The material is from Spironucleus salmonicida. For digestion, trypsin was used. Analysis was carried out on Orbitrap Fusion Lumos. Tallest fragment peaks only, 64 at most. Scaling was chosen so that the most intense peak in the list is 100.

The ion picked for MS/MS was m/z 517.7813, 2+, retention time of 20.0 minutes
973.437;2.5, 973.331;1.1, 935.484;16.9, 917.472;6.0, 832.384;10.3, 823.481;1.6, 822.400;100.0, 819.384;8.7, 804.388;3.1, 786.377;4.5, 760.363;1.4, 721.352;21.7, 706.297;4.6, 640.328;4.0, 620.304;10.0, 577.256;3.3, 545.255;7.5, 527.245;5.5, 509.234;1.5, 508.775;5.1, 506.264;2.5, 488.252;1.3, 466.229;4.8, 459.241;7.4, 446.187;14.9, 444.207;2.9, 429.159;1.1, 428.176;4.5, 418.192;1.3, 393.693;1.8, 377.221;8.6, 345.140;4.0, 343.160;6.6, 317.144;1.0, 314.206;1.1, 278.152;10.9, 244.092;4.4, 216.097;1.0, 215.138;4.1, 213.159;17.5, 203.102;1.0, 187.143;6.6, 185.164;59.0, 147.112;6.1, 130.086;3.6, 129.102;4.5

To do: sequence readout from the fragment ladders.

The uncharged mass of the precursor at m/z 517.7813 (2+) is 1033.548 Da.

y ions in order from the C-terminus, measured from water plus a proton (19.018):
y1 147.112: +128.094 = K
y2 278.152: +131.040 = M
y3 377.221: +99.069 = V
y4 506.264: +129.043 = E
y5 620.304: +114.040 = N
y6 721.352: +101.048 = T
y7 822.400: +101.048 = T
y8 935.484: +113.084 = L/I
Taking the last y ion from MH+ leaves 99.07 = V

b series | from N-terminus | start H+ (1.007):
b2 213.159: +212.152 = perhaps L/I + V (order unknown)
b3 314.206: +101.047 = T

This spectrum was matched to VLTTNEVMK, which has a computed mass of 1033.548 Da. The steps do not tell L from I, so the letters chosen there are not shown by the ladders.

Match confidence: 99%
Annotated peaks:
| m/z | ion |
|---|---|
| 147.112 | y1 |
| 278.152 | y2 |
| 377.221 | y3 |
| 506.264 | y4 |
| 620.304 | y5 |
| 721.352 | y6 |
| 822.400 | y7 |
| 935.484 | y8 |
| 213.159 | b2 |
| 314.206 | b3 |
| 129.102 | y1-H2O |
| 130.086 | y1-NH3 |
| 488.252 | y4-H2O |
| 804.388 | y7-H2O |
| 917.472 | y8-H2O |
| 459.241 | y8-H2O²⁺ |
| 640.328 | b6-H2O |
| 185.164 | a2 |
| 508.775 | precursor-H2O²⁺ |
| 187.143 | internal LT-CO |
| 203.102 | internal TT |
| 215.138 | internal LT |
| 216.097 | internal TN |
| 244.092 | internal NE |
| 317.144 | internal TTN |
| 343.160 | internal NEV |
| 345.140 | internal TNE |
| 444.207 | internal TNEV |
| 446.187 | internal TTNE |